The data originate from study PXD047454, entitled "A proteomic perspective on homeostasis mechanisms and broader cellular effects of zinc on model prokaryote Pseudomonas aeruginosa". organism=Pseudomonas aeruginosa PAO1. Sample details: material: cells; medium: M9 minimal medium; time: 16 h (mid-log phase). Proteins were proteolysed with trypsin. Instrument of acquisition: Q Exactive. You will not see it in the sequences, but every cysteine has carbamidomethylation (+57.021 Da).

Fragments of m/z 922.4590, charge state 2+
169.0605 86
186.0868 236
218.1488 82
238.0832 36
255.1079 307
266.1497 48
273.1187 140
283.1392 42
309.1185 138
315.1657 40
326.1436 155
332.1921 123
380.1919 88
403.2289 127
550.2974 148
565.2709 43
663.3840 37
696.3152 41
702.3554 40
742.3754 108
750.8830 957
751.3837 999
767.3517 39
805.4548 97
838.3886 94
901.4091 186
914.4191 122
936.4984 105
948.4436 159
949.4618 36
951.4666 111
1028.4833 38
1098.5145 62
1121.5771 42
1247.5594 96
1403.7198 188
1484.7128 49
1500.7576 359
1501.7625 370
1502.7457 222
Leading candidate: GQSAPPANNAMAALFANAK, probability 0.99
PTMs: none
Elemental formula: C79H126N24O25S
Theoretical neutral mass: 1842.9047 Da
Intensity explained: 75%
Bonds covered: 12 of 18
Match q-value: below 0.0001
Residues the ladder does not order: G1-Q2, P6-N8, N9-A10, A18-K19
Annotation:
218.1488 y_2 +AK
332.1921 y_3 +N
403.2289 y_4 +A
550.2974 y_5 +F
663.3840 y_6 +L
805.4548 y_8 +AA
936.4984 y_9 +M
1121.5771 y_11 +NA
702.3554 y_14++ +PAN
1500.7576 y_15 +P
750.8830 y_15++
186.0868 b_2 +GQ
273.1187 b_3 +S
315.1657 y_3-NH3
742.3754 y_15-NH3++
169.0605 b_2-NH3
255.1079 b_3-H2O
326.1436 b_4-H2O
266.1497 int APP
283.1392 int PAN
380.1919 int PPAN
565.2709 int PPANNA
751.3837 y_15++ isotope
1501.7625 y_15 isotope